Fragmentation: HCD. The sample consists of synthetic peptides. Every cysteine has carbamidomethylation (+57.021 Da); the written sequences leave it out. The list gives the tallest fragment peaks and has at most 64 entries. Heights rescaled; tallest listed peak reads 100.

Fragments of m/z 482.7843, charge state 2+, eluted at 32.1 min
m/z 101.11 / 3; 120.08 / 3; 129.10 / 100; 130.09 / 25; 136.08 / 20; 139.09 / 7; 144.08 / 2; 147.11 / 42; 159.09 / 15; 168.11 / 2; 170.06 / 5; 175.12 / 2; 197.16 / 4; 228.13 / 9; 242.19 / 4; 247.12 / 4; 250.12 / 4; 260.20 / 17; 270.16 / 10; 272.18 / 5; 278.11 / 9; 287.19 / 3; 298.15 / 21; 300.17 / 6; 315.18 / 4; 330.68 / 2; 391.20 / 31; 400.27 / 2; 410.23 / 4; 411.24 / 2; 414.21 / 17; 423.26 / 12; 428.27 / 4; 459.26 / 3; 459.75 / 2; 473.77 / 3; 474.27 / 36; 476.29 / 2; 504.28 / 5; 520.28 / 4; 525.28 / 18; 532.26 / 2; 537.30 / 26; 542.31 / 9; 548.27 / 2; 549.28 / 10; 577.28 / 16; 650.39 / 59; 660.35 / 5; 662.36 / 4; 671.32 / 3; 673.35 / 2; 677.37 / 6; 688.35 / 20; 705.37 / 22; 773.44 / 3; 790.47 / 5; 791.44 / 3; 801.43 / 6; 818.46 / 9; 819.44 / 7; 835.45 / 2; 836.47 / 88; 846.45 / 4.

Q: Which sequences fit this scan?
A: KWINYLK
Conf.: firm

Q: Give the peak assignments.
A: 101.11 -> a1, 129.10 -> y1-H2O, 130.09 -> y1-NH3, 136.08 -> Imm-Y, 147.11 -> y1, 159.09 -> Imm-W, 228.13 -> int. IN, 242.19 -> y2-H2O, 250.12 -> int. NY-CO, 260.20 -> y2, 272.18 -> int. WI-CO, 278.11 -> int. NY, 287.19 -> a2, 298.15 -> b2-NH3, 300.17 -> int. WI, 315.18 -> b2, 391.20 -> int. INY, 400.27 -> a3, 410.23 -> y6-NH3++, 411.24 -> b3-NH3, 414.21 -> int. WIN, 423.26 -> y3, 428.27 -> b3, 474.27 -> precursor-NH3++, 504.28 -> int. INYL, 520.28 -> y4-NH3, 525.28 -> b4-NH3, 537.30 -> y4, 542.31 -> b4, 577.28 -> int. WINY, 650.39 -> y5, 677.37 -> a5, 688.35 -> b5-NH3, 705.37 -> b5, 790.47 -> a6, 801.43 -> b6-NH3, 818.46 -> b6, 819.44 -> y6-NH3, 836.47 -> y6

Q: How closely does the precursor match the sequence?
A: -0.1 ppm, based on a calculated m/z of 482.7844.

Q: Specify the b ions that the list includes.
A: b2, b3, b4, b5 and b6.

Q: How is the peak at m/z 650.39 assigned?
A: The signal at m/z 650.39 corresponds to y5, namely the last 5 residues (INYLK), charge 1+.